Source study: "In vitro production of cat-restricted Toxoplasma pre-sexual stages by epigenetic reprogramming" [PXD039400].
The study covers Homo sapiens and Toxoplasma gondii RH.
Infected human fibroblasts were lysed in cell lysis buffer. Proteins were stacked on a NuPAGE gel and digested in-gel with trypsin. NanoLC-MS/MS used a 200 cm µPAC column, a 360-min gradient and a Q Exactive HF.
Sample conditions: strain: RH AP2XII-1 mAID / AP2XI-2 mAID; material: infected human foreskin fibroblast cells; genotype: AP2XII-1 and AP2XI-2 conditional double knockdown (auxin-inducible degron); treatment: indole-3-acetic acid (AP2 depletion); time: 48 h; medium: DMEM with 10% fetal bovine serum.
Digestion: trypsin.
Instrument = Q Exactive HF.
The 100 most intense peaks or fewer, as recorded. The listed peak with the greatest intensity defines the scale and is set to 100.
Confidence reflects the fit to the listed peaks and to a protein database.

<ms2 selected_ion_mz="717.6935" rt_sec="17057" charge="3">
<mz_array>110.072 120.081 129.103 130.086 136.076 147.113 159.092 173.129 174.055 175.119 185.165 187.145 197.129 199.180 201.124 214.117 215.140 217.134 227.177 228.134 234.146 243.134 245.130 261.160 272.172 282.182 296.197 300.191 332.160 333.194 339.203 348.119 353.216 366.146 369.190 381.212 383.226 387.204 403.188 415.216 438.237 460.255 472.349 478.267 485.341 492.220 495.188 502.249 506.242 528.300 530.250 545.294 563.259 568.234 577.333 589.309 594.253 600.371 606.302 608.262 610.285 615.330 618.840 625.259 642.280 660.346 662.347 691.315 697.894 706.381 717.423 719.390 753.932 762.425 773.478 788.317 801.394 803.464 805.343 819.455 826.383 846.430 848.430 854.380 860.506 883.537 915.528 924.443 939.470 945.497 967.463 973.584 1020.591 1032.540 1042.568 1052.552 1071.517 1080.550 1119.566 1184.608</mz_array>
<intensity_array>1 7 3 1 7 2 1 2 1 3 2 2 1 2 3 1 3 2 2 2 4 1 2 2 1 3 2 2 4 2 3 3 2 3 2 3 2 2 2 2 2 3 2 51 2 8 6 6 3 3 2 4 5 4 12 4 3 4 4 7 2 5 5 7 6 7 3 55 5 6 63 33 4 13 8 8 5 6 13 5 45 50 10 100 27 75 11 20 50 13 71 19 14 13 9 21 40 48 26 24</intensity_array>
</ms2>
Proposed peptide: RGYDAAGYILFW(diox)EVPFSK
Assignment confidence: 90%
Mods: dioxidation on W12
Formula: C103H143N23O28
Calculated mass: 2150.0473 Da
Precursor error: +5.3 ppm
Share of listed intensity explained: 52%
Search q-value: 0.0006
Neutral mass: 2150.059 Da
Order not shown by the fragments: R1-D4, A6-G7
Peaks accounted for:
  147.113 y1
  234.146 y2
  381.212 y3
  478.267 y4
  577.333 y5
  706.381 y6
  924.443 y7
  1071.517 y8
  1184.608 y9
  492.220 b4
  563.259 b5
  691.315 b7
  854.380 b8
  967.463 b9
  1080.550 b10
  129.103 y1-H2O
  130.086 y1-NH3
  460.255 y4-H2O
  826.383 a8
  939.470 a9
  1052.552 a10
  197.129 internal-VP
  199.180 internal-IL-CO
  217.134 internal-PF-CO
  227.177 internal-IL
  245.130 internal-PF
  261.160 internal-LF
  332.160 internal-PFS
  348.119 internal-W(diox)E
  366.146 internal-FW(diox)
  495.188 internal-FW(diox)E
  594.253 internal-FW(diox)EV
  120.081 Imm-F
  136.076 Imm-Y
  159.092 Imm-W